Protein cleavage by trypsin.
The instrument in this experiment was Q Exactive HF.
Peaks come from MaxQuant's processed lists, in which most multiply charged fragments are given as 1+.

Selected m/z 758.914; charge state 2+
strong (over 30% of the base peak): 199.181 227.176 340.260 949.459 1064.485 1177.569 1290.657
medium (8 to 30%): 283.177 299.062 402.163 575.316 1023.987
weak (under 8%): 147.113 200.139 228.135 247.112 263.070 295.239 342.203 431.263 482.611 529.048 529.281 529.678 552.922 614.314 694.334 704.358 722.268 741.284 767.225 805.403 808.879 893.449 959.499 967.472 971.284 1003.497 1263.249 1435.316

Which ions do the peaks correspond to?
- 227.176: b2
- 1064.485: y11
- 1177.569: y12
- 949.459: y10
- 199.181: a2
- 1290.657: y13
- 340.260: b3
- 575.316: y6
- 704.358: y7
- 431.263: y4
- 805.403: y8
- 200.139: internal VQ-CO
- 147.113: y1
- 342.203: internal LLD
- 228.135: internal VQ

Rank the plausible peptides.
ILLLDGSTEGSGVQK
Confidence: 99%
Lower-ranked matches: none close